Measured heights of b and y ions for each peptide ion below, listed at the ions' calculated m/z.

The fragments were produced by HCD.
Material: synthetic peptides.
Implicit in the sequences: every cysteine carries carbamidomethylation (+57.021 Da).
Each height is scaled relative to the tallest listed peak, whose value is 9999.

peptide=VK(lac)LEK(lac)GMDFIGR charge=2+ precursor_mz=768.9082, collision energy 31
<peaks>
> 175.119 9999 y1
> 232.140 921 y2
> 300.192 3952 b2
> 345.224 560 y3
> 413.276 931 b3
> 498.253 442 y8^2+
> 542.318 299 b4
> 607.320 449 y5
> 619.316 165 y10^2+
> 653.342 72 b10^2+
> 719.374 185 y11^2+
> 738.360 139 y6
> 795.382 2824 y7
> 799.456 37 b6
> 995.498 2783 y8
> 1045.523 95 b8
> 1124.541 2707 y9
> 1192.592 80 b9
> 1237.625 2546 y10
> 1437.741 99 y11
</peaks>

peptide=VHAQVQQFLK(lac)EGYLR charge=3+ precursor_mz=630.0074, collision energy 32
<peaks>
> 175.119 6381 y1
> 218.619 221 b4^2+
> 237.135 2350 b2
> 268.153 711 b5^2+
> 288.203 1737 y2
> 308.172 1185 b3
> 332.182 2395 b6^2+
> 396.212 3718 b7^2+
> 419.227 2778 y6^2+
> 436.230 4143 b4
> 451.266 737 y3
> 469.746 524 b8^2+
> 475.769 1525 y7^2+
> 508.288 8393 y4
> 526.288 1410 b9^2+
> 535.299 4682 b5
> 549.303 1212 y8^2+
> 626.346 175 b10^2+
> 637.330 8471 y5
> 663.357 3083 b6
> 726.896 120 y11^2+
> 791.416 5385 b7
> 826.444 51 y13^2+
> 837.446 9999 y6
> 857.452 282 b14^2+
> 938.484 2856 b8
> 950.531 5248 y7
> 1051.568 1867 b9
> 1097.599 2461 y8
> 1225.658 580 y9
> 1437.749 38 b12
</peaks>

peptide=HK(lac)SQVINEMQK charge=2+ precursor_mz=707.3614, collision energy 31
<peaks>
> 147.113 3247 y1
> 275.171 3042 y2
> 338.182 9999 b2
> 383.216 294 b6^2+
> 406.212 3020 y3
> 425.214 107 b3
> 504.759 1213 b8^2+
> 535.254 595 y4
> 634.309 280 b10^2+
> 649.297 2395 y5
> 652.341 1915 b5
> 762.381 532 y6
> 765.425 1166 b6
> 861.450 412 y7
> 879.468 401 b7
> 989.508 525 y8
> 1008.511 2842 b8
> 1076.541 4611 y9
> 1139.551 904 b9
> 1267.610 447 b10
> 1276.657 619 y10
</peaks>

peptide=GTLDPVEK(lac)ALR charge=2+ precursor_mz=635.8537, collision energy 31
<peaks>
> 159.076 2661 b2
> 175.119 1736 y1
> 272.160 538 b3
> 288.203 491 y2
> 344.703 9 y5^2+
> 359.240 770 y3
> 387.187 1053 b4
> 394.237 206 y6^2+
> 442.764 5766 y7^2+
> 484.240 116 b5
> 500.277 506 y8^2+
> 559.356 1091 y4
> 688.399 2081 y5
> 712.351 296 b7
> 787.467 1307 y6
> 884.520 9999 y7
> 912.467 54 b8
> 983.504 38 b9
> 999.547 3161 y8
> 1096.589 17 b10
> 1112.631 507 y9
</peaks>